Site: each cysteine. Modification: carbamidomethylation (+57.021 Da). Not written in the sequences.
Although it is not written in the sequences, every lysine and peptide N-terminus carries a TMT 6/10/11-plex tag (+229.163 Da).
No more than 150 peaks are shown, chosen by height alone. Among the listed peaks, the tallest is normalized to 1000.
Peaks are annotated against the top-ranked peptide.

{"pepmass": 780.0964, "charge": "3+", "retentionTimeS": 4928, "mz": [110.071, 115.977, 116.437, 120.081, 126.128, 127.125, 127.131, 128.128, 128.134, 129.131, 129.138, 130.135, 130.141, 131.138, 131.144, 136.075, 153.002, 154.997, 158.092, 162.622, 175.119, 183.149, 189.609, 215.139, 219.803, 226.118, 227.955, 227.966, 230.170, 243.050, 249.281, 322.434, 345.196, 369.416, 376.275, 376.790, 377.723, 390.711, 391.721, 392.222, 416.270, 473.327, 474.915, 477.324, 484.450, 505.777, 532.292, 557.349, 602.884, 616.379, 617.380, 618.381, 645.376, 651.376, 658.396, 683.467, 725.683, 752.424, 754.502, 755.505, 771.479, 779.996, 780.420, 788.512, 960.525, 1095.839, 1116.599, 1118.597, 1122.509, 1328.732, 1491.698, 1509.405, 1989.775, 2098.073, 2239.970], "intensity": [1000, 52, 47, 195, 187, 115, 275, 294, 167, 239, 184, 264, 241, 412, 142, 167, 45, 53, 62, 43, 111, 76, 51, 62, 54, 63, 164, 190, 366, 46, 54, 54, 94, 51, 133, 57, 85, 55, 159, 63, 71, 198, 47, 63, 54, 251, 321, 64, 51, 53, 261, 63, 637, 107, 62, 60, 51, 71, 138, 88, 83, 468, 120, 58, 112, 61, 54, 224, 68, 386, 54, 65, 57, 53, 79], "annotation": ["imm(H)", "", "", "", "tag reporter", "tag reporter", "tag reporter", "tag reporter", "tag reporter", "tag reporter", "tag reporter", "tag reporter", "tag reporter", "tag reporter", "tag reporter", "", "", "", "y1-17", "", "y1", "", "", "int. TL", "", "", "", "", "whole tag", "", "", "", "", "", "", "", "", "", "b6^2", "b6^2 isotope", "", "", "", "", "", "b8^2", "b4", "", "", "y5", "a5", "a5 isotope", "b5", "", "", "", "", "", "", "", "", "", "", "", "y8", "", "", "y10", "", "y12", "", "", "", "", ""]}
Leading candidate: SGTGIHIDPLGTSAWNTLIR
Probability correct: 90%
PTMs: only the fixed ones
Molecular formula: C101[13C]4H169N28[15N]O31
Calculated mass: 2337.2644 Da
Error: +1.3 ppm

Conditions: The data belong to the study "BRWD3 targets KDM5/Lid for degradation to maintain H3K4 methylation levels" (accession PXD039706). organism=Drosophila melanogaster. Experimental condition: material: embryos; time: 18-24 h after egg laying; extract: anti-HA immunoprecipitation; mixed conditions: BRWD3-HA IP and Oregon-R control IP, 3 replicates each. The digestion used trypsin. The measurements used Orbitrap Fusion as the mass spectrometer and HCD for fragmentation.